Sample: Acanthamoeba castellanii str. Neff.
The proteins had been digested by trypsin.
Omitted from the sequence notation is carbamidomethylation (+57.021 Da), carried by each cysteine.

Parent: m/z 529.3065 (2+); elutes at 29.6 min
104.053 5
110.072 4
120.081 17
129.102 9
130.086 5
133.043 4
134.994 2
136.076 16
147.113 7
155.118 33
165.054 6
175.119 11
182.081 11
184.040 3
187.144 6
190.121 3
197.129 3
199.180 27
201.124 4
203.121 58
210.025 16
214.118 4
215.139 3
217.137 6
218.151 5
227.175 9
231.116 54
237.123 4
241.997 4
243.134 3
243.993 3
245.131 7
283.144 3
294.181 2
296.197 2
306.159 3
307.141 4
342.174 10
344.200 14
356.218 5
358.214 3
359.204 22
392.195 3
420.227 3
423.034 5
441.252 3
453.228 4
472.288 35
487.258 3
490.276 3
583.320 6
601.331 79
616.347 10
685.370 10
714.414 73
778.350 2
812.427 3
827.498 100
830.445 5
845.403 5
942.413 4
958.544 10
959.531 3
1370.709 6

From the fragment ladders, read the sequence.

The precursor m/z of 529.3065 at charge 2+ translates to a neutral mass of 1056.598 Da.

y ladder as read from the C-terminus, with water plus a proton (19.018) as the base:
y1 175.119: +156.101 = R
y3 359.204: +184.085 = perhaps P + S (order unknown)
y4 472.288: +113.084 = L/I
y5 601.331: +129.043 = E
y6 714.414: +113.083 = L/I
y7 827.498: +113.084 = L/I
y8 958.544: +131.046 = M
Gap from the last y ion to MH+: 99.06 = V

b ions: N-terminus first, starting mass one proton (1.007):
b2 231.116: +230.109 = perhaps E + T, or M + V (order unknown)
b3 344.200: +113.084 = L/I

Combined: VMLLEL(184.085 Da)R. These steps give only the mass of each gap. Mass does not tell L from I, so L stands for either.

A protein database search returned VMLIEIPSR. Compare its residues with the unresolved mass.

- PS: calculated 184.085, observed 184.085
Its calculated mass is 1056.600 Da, and the precursor gives 1056.598.

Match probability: 99%
Fragment ions: immonium M (104.053), y(1) (175.119), int(LI-CO) (199.180), a(2) (203.121), int(IE-CO) (215.139), int(ML-CO) (217.137), int(LI) (227.175), b(2) (231.116), int(IE) (243.134), int(ML) (245.131), y(3)-NH3 (342.174), b(3) (344.200), int(LIE) (356.218), int(MLI) (358.214), y(3) (359.204), y(4) (472.288), int(MLIE) (487.258), y(5)-H2O (583.320), y(5) (601.331), y(6) (714.414), y(7) (827.498), y(8) (958.544)